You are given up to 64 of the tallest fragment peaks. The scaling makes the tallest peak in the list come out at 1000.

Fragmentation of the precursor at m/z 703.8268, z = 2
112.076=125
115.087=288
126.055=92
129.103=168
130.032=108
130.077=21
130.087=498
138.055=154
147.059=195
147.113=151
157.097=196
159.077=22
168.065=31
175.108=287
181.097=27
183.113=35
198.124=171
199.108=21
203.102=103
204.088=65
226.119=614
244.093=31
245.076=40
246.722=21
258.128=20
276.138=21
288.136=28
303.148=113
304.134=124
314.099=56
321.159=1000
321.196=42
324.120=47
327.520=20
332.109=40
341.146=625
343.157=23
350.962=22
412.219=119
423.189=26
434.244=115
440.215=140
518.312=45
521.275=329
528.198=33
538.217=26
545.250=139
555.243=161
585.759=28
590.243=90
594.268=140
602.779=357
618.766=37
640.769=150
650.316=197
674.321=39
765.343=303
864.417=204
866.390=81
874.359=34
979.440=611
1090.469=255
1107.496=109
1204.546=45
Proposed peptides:
1) TTPQDVDESIC[Propionamide]K: 0.90
Chemical formula: C57H95N15O24S; Mass error: -0.3 ppm; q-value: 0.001; Protein match: Small ribosomal subunit protein uS15z (RPS13A, P59223); Location: 28-39; Protein's organism: Arabidopsis thaliana
Assigned peaks: y1 = 147.113, y2 = 321.159, y3 = 434.244, y4 = 521.275, y5 = 650.316, y6 = 765.343, y7 = 864.417, y8 = 979.440, y9 = 1107.496, y10 = 1204.546, y10 2+ = 602.779, b2 = 203.102, y1-H2O = 129.103, y1-NH3 = 130.087, y2-H2O = 303.148, y2-NH3 = 304.134, y9-NH3 = 1090.469, y9-H2O 2+ = 545.250, y10-NH3 2+ = 594.268, a2 = 175.108, internal TP-H2O = 181.097, internal PQ-CO = 198.124, internal TP = 199.108, internal PQ = 226.119, internal QD = 244.093, internal DE = 245.076, internal IC[Propionamide] = 288.136, internal DES-H2O = 314.099, internal DES = 332.109, internal PQD = 341.146, internal PQDV = 440.215, internal PQDVD = 555.243

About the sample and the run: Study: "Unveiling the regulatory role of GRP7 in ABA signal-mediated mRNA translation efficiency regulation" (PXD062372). The sample was sourced from Arabidopsis thaliana. Sample conditions: material: seedlings, 3 days old; strain: Col-0; genotype: pACTIN2::FLAG-eL18y transgenic; extract: anti-FLAG immunoprecipitate; method: in-gel digest, nanoLC-MS/MS Q Exactive. Enzyme used for proteolysis: trypsin. Fragmentation was carried out by HCD.